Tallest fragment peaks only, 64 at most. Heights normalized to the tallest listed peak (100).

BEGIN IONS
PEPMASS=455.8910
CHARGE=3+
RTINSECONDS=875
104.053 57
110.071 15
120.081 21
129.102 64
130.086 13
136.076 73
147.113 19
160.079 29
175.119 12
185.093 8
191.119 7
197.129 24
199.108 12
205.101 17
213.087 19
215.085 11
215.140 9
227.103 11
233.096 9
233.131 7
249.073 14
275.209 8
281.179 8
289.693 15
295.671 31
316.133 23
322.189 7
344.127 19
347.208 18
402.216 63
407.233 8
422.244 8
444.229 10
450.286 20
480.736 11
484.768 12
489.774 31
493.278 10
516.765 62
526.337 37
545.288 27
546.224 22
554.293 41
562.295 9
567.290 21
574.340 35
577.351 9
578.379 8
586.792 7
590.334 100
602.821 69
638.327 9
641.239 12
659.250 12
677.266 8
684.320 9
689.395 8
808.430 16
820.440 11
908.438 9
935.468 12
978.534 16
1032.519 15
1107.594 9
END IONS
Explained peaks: 147.113 y1 +K, 275.209 y2 +K, 422.244 y3 +M(ox), 493.278 y4 +A, 590.334 y5 +P, 295.671 y5^2+, 689.395 y6 +V, 820.440 y7 +M, 935.468 y8 +D, 1032.519 y9 +P, 516.765 y9^2+, 567.290 y10^2+ +T, 233.096 b2 +MT, 546.224 b5 +TPD, 677.266 b6 +M, 129.102 y1-18, 130.086 y1-17, 526.337 y5-64, 402.216 y7-17^2+, 484.768 y9-64^2+, 215.085 b2-18, 316.133 b3-18, 659.250 b6-18, 205.101 a2, 344.127 PDM internal, 444.229 PAM(ox)K internal, 104.053 M immonium
Likeliest peptide: MTTPDMVPAM(ox)KK [0.99]
Mods: oxidation on M10
Elemental formula: C57H100N14O18S3
Calculated mass: 1364.6502 Da
Precursor mass error: +0.7 ppm
Intensity explained: 50%
Bond coverage: 10 of 11
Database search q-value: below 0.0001
From protein: Phosphoenolpyruvate synthase (ppsA, Q6LY97)
Organism: Methanococcus maripaludis
Measured neutral mass: 1364.651 Da
Stretches of unproven order: M1-T2
Likely interfering peptide: YPEGIDDKKFR, 3+, precursor 456.57. Ions: 175.119 y1, 322.189 y2, 450.286 y3, 578.379 y4, 808.430 y6, 978.534 y8

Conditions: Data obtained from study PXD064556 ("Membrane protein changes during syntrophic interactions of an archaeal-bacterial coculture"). Organisms in this study: Nitratidesulfovibrio vulgaris str. Hildenborough and Methanococcus maripaludis S2. The sample: treatment: monoculture; material: whole cells; medium: CCMA medium, anaerobic, 37 °C; time: stationary phase. Digestion enzyme: trypsin. Run on Orbitrap Exploris 480, fragmented with HCD.